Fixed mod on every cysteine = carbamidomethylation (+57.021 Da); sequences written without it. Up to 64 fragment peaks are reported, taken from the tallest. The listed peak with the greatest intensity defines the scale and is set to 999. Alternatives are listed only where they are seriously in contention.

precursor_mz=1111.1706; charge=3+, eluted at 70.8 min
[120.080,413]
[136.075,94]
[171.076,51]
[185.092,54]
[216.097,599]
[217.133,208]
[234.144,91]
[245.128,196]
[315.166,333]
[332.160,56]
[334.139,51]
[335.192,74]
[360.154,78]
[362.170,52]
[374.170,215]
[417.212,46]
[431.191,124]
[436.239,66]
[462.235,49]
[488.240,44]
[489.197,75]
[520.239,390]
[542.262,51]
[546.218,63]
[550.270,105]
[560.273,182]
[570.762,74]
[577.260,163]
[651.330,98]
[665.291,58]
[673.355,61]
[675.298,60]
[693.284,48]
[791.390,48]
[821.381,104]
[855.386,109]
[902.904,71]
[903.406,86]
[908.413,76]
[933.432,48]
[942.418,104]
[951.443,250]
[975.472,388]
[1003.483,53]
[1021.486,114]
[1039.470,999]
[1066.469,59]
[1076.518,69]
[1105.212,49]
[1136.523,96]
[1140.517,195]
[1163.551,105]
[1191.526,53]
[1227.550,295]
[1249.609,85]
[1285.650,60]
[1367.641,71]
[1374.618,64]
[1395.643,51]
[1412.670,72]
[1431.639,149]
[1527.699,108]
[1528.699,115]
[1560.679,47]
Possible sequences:
1. TNVFDPFSLDLYDPFEGFSTPSGM(+15.99)TNTTSK | 0.99
Modified residues: oxidation on M24; Chemical formula: C149H215N33O52S; Explained intensity: 88%; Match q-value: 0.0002; Neutral mass: 3330.490 Da; Residues the ladder does not order: T1-N2, P6-F7, L9-D10, P14-F15, G23-M24, T25-N26, S29-K30
Ions assigned: y(2) +SK (234.144) | y(3) +T (335.192) | y(4) +T (436.239) | y(6) +TN (651.330) | y(8) +GM(+15.99) (855.386) | y(9) +S (942.418) | y(10) +P (1039.470) | y(10)++ (520.239) | y(11) +T (1140.517) | y(11)++ (570.762) | y(12) +S (1227.550) | y(13) +F (1374.618) | y(14) +G (1431.639) | y(15) +E (1560.679) | y(17)++ +PF (902.904) | b(2) +TN (216.097) | b(3) +V (315.166) | b(4) +F (462.235) | b(5) +D (577.260) | b(7) +PF (821.381) | b(8) +S (908.413) | b(10) +LD (1136.523) | b(11) +L (1249.609) | b(12) +Y (1412.670) | b(13) +D (1527.699) | y(8)-CH4SO (791.390) | y(10)-CH4SO (975.472) | y(10)-CH4SO++ (488.240) | y(11)-CH4SO (1076.518) | y(12)-CH4SO (1163.551) | y(14)-CH4SO (1367.641) | b(9)-H2O (1003.483) | b(12)-NH3 (1395.643) | internal-PS (185.092) | internal-PF-CO (217.133) | internal-PF (245.128) | internal-PFS (332.160) | internal-FEG (334.139) | internal-FDP (360.154) | internal-VFD (362.170) | internal-PFE (374.170) | internal-PFEG (431.191) | internal-DPFE (489.197) | internal-PFSLD (560.273) | internal-PFEGFS (665.291) | internal-PFSLDL (673.355) | imm. F (120.080) | imm. Y (136.075) | y(17)++ 13C (903.406) | b(13) 13C (1528.699)

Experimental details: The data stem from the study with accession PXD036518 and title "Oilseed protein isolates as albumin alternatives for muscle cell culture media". Protease: trypsin. Instrument = Orbitrap Exploris 480; fragmentation = HCD.